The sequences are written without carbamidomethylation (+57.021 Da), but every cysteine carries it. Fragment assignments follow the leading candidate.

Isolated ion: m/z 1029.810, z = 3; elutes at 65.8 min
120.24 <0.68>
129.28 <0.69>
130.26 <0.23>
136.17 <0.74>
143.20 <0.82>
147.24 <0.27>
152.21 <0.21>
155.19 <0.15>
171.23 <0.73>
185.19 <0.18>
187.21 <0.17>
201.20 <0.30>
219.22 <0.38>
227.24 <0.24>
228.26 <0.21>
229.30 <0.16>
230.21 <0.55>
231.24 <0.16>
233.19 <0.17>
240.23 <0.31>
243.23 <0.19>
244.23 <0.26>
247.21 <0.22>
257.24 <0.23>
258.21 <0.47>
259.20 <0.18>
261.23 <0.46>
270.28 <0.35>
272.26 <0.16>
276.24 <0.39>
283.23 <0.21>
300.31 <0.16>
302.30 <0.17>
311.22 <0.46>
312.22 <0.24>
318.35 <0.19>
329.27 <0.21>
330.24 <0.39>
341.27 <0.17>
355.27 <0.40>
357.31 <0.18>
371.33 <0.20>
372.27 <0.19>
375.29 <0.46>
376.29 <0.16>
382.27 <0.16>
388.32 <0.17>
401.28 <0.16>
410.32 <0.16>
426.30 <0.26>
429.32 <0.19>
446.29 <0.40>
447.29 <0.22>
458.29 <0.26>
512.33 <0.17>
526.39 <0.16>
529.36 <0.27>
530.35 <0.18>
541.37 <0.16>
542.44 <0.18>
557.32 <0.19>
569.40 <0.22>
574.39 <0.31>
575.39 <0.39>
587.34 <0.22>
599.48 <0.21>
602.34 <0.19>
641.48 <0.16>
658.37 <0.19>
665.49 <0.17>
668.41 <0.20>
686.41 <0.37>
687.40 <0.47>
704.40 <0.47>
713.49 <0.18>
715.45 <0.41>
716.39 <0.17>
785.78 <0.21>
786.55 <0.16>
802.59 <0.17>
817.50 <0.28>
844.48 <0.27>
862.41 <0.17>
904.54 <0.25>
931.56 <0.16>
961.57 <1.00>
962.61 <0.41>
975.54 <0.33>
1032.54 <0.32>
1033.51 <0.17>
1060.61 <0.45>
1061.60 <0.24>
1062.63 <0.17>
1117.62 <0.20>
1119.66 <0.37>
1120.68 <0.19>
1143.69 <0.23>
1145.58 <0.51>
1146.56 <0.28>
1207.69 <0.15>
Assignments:
120.24	imm F
136.17	imm Y
143.20	a2
147.24	y1
171.23	b2
276.24	y2
302.30	b3
357.31	y3-H2O
375.29	y3
376.29	y3 iso1
429.32	y4-NH3
446.29	y4
557.32	y5-H2O
575.39	y5
704.40	y6
817.50	y7
904.54	y8
961.57	y9
962.61	y9 iso1
1032.54	b9
1033.51	b9 iso1
1060.61	y10
1061.60	y10 iso1
1145.58	b10
1146.56	b10 iso1
1207.69	y11
Best match: GIMEGEYDHLPEQAFYM[+15.9949]VGSIEEAVEK
Estimated probability: 0.90
Modified residues: oxidation on M17
Formula: C136H203N31O47S2
Matched intensity: 36%
Bonds covered: 15 of 26
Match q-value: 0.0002
Organism: Escherichia coli
Neutral mass: 3086.408 Da
Order not fixed by the main ion series: G1-I2, E4-H9, P11-Y16

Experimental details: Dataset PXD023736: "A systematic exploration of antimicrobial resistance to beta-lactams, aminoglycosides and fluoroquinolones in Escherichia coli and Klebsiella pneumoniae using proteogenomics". The sample was obtained from Escherichia coli. Recorded for this sample: material: cell pellet; medium: Mueller-Hinton II broth; time: overnight culture. The digesting enzyme was trypsin. Instrument = Orbitrap Fusion Lumos; fragmentation = HCD. The fragment scans are low resolution (about ±0.5 m/z).